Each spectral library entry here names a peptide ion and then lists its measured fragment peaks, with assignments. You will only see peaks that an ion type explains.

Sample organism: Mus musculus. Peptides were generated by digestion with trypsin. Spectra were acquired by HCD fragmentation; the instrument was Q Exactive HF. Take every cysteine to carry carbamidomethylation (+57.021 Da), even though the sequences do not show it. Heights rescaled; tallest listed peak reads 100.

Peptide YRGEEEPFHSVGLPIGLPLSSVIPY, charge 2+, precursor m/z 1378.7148
183.148 : 15 = internal-LP-CO | 211.143 : 19 = internal-LP | 279.132 : 97 = y2 | 298.175 : 20 = internal-PLS |
381.248 : 21 = internal-GLPI | 392.216 : 21 = y3 | 484.275 : 39 = internal-PLSSV | 597.358 : 51 = internal-PLSSVI |
751.354 : 42 = b13²⁺ | 764.317 : 54 = b6 | 856.421 : 23 = b15²⁺ | 884.932 : 35 = b16²⁺ |
941.474 : 100 = b17²⁺ | 1008.440 : 23 = b8 | 1046.546 : 26 = b19²⁺ | 1090.060 : 18 = b20²⁺ |
1124.569 : 65 = b21-H2O²⁺ | 1133.573 : 32 = b21²⁺ | 1145.495 : 45 = b9 | 1174.102 : 65 = b22-H2O²⁺ |
1183.108 : 49 = b22²⁺ | 1232.525 : 20 = b10 | 1239.649 : 57 = b23²⁺ | 1240.150 : 96 = b23²⁺+i |
1303.599 : 16 = a11 | 1331.596 : 36 = b11 | 1388.616 : 16 = b12 | 1473.705 : 35 = a13 |
1501.700 : 100 = b13 | 1711.835 : 17 = b15 | 1853.950 : 18 = a17 | 1854.947 : 22 = a17+i |
1881.942 : 61 = b17
Estimated confidence: high

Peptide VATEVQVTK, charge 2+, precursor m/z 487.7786
129.102 : 84 = y1-H2O | 130.086 : 33 = y1-NH3 | 143.117 : 100 = a2 | 147.112 : 56 = y1 |
171.112 : 62 = b2 | 173.091 : 11 = internal-AT | 203.102 : 22 = internal-TE-CO | 213.086 : 9 = internal-TE-H2O |
228.133 : 17 = internal-VQ | 229.117 : 10 = internal-EV | 231.096 : 26 = internal-TE | 244.164 : 19 = a3 |
248.159 : 21 = y2 | 347.227 : 21 = y3 | 429.238 : 29 = y8-H2O²⁺ | 458.225 : 17 = internal-TEVQ |
458.261 : 10 = y4-NH3 | 475.286 : 21 = y4 | 574.354 : 51 = y5 | 703.396 : 31 = y6 |
804.444 : 87 = y7 | 857.470 : 16 = y8-H2O | 875.480 : 52 = y8
Estimated confidence: high